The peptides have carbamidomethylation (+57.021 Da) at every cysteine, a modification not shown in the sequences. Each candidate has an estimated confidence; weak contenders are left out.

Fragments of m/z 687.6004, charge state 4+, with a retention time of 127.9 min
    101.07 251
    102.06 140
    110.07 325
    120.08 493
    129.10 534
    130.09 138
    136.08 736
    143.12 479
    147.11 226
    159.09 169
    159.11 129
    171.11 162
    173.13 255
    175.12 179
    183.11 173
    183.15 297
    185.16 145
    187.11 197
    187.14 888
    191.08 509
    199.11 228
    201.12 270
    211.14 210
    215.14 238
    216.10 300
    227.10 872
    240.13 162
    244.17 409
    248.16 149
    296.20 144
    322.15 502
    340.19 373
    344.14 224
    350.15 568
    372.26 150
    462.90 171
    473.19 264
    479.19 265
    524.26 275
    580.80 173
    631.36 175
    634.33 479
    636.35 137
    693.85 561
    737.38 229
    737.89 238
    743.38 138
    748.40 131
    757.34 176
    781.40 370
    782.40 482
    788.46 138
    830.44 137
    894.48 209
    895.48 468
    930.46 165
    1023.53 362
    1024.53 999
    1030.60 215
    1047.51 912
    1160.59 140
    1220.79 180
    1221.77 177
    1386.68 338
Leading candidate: GLSFDVSLEVSQVPELPSDTHVYTK 90%
Elemental formula: C123H191N29O42; Calculated mass: 2746.3701 Da; Intensity explained: 36%; Backbone bonds with an ion: 8 of 24; From protein: Polymeric immunoglobulin receptor (Pigr, O70570); Location: 118-142; Organism: Mus musculus; Neutral mass: 2746.372 Da; Residues the ladder does not order: G1-L2, S3-Q12, P14-E15, P17-D19, T20-Y23
Peak annotations: [(101.07, "immonium Q"), (102.06, "immonium E"), (110.07, "immonium H"), (120.08, "immonium F"), (129.10, "y1-H2O"), (130.09, "y1-NH3"), (136.08, "immonium Y"), (143.12, "a2"), (147.11, "y1"), (171.11, "b2"), (240.13, "b3-H2O"), (248.16, "y2"), (340.19, "PEL internal"), (462.90, "y12+++"), (524.26, "y9++"), (580.80, "y10++"), (693.85, "y12++"), (743.38, "y13++"), (748.40, "y6"), (930.46, "b9-H2O"), (1047.51, "y9"), (1160.59, "y10"), (1386.68, "y12")]
Probably co-isolated: YWEIFPNTFR, charge 2, m/z 686.84; its peaks: y1 175.12, b2 350.15, b3 479.19, y5 634.33, y6 781.40, y7 894.48, y8 1023.53

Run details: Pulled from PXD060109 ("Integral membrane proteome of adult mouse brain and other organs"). The sample originates from Mus musculus. Sample conditions: genotype: wild type; material: intestine; extract: integral membrane fraction (carbonate-extracted); time: adult. Proteins were digested with trypsin.